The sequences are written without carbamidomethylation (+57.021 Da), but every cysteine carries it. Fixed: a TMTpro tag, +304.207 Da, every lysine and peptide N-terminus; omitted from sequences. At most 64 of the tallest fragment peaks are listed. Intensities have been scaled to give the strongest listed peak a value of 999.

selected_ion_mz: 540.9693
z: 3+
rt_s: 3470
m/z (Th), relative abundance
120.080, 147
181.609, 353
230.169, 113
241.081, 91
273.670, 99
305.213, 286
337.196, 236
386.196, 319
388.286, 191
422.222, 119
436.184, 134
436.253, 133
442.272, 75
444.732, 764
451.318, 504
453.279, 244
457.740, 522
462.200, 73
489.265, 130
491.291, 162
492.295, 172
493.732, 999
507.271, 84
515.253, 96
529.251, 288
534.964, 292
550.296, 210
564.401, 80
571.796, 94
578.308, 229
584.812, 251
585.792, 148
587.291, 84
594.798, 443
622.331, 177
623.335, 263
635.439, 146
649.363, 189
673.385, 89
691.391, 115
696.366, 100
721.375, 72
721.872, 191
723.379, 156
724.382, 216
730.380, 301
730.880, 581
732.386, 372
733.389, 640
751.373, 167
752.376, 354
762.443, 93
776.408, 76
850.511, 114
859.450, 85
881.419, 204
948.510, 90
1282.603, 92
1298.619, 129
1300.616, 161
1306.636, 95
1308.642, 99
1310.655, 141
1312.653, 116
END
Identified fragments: no assignments
Best candidate: unassigned
Observed mass: 1619.886 Da

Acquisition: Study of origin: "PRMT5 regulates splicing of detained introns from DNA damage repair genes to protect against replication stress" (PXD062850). Organism of origin: Homo sapiens. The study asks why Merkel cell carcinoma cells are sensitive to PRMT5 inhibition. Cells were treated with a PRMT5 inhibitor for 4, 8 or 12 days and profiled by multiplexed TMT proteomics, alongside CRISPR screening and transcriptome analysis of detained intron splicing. Sample conditions: material: Merkel cell carcinoma cells. The proteins underwent trypsin digestion. Run on Orbitrap Eclipse, fragmented with HCD.